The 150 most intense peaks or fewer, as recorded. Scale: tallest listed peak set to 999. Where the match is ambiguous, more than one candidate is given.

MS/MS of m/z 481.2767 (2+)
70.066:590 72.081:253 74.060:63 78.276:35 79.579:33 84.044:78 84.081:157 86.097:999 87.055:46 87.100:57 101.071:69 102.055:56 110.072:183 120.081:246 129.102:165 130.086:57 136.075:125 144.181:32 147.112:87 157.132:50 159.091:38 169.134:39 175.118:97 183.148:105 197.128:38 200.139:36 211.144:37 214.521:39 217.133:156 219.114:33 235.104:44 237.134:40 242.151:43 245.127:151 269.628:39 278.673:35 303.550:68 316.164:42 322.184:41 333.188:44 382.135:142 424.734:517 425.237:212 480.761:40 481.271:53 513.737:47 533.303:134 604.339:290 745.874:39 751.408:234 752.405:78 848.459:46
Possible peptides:
1. IPFASIASR [secure, 99%]
Mods: none
Chemical formula: C44H72N12O12
Explained intensity: 64%
Bond coverage: 6 of 8
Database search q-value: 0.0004
Protein match: Glycogen debranching enzyme (AGL, A0AAA9SJD1)
Location: 890-898
Protein's organism: Bos taurus
Neutral mass: 960.539 Da
Residues whose order the peaks leave open: S5-I6, A7-S8
Peak identities:
86.10 → L/I immonium
70.07 → P immonium
424.73 → y8(2+)
604.34 → y6
120.08 → F immonium
751.41 → y7
425.24 → y8(2+) M+1
217.13 → int. PF-CO
245.13 → int. PF
533.30 → y5
183.15 → a2
175.12 → y1
752.41 → y7 M+1
87.10 → L/I immonium M+1
848.46 → y8
333.19 → y3
316.16 → y3-NH3
211.14 → b2
219.11 → int. FA

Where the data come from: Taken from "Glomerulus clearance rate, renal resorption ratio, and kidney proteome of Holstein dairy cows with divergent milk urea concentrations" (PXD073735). Organism of origin: Bos taurus. The sample: strain: German Holstein; material: kidney cortex and medulla; medium: total mixed ration, 15% crude protein. Enzyme: trypsin. MS used: Q Exactive HF.